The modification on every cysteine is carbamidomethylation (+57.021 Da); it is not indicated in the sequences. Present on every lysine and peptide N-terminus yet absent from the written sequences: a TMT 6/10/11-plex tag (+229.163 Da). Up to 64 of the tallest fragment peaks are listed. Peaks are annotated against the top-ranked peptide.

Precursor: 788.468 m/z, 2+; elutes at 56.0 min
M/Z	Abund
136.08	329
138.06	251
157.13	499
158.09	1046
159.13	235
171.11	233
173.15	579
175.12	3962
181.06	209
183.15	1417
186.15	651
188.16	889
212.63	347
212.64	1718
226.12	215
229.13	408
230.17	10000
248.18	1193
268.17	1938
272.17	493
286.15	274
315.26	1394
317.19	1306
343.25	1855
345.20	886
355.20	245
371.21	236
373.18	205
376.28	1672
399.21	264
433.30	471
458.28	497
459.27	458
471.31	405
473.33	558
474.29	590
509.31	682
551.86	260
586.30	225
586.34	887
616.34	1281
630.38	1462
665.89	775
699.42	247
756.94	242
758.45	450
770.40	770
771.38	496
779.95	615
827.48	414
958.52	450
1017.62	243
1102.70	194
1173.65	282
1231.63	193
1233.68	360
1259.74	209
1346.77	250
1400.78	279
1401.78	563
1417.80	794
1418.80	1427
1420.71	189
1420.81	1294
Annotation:
175.12,y1
317.19,y3
616.34,y6
1233.68,y9
343.25,b1
474.29,b2
1017.62,b5
509.31,b5²⁺
1259.74,b7
630.38,b7²⁺
665.89,b8²⁺
158.09,y1-NH3
229.13,y2-NH3
315.26,a1
779.95,prec-NH3²⁺
230.17,tag ion
Candidate sequences:
* LMKEGLEAAR, probability 99%
Modified residues: only the fixed ones
Elemental formula: C63[13C]8H124N16[15N]2O19S
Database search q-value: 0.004
Source protein: Betaine--homocysteine S-methyltransferase 1 (Bhmt, O35490)
Residues: 230-239
Precursor neutral mass: 1574.921 Da
Stretches of unproven order: K3-E4, L6-E7

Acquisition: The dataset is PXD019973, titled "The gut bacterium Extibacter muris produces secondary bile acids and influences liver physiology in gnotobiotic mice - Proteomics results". Origin (species): Mus musculus. The sample: material: liver. Protease for the digest: trypsin. These spectra were measured on Q Exactive HF.